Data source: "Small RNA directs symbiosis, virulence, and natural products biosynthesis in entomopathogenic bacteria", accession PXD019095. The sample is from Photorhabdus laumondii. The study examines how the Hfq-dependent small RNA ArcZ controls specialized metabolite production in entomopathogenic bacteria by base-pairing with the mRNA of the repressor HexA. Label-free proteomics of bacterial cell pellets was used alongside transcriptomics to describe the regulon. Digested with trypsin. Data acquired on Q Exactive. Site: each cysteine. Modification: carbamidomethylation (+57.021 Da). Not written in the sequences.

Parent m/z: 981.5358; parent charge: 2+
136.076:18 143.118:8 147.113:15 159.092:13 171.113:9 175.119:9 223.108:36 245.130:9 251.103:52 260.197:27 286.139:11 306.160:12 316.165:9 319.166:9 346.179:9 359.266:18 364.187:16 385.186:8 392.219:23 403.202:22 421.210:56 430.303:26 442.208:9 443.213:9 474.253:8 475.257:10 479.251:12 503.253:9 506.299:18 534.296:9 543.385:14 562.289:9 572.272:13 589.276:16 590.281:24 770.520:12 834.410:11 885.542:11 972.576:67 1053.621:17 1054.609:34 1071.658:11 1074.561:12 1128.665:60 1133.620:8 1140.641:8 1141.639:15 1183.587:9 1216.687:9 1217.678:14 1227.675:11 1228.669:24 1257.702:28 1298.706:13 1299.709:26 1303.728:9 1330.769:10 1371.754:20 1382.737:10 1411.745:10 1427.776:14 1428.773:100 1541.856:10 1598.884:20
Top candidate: SYLGIGNEGVSDNLLAVLK
Confidence: 0.99
Runners-up: nothing close
PTMs: none
Theoretical neutral mass: 1961.0470 Da
Precursor error: +5.1 ppm
Explained intensity: 62%
Bond coverage: 15 of 18
Protein: Cytochrome-c oxidase (GPY51_04035, A0A6L9JG96)
Taxon: Photorhabdus laumondii
Observed mass: 1961.057 Da
Order taken from the database: S1-Y2, G9-V10, N13-L14
Fragment annotation:
- y14, 1428.773
- y9, 972.576
- y11, 1128.665
- b4, 421.210
- b2, 251.103
- a2, 223.108
- y10-NH3, 1054.609
- y12, 1257.702
- y2, 260.197
- y4, 430.303
- b4-H2O, 403.202
- y16, 1598.884
- y13, 1371.754
- a5, 506.299
- immonium Y, 136.076
- y3, 359.266
- b3, 364.187
- y1, 147.113
- y5, 543.385
- y7, 770.520
- y8, 885.542
- int(EGV), 286.139
- y14-NH3, 1411.745
- y15, 1541.856
- b3-H2O, 346.179
- int(LG), 171.113
- b5, 534.296
- int(LG-CO), 143.118
Probably mixed in: WFSLQASSPAVDVLANVR (2+, m/z 980.52): y1 175.119, y10 1053.621, y11 1140.641, y12 1227.675, y13 1298.706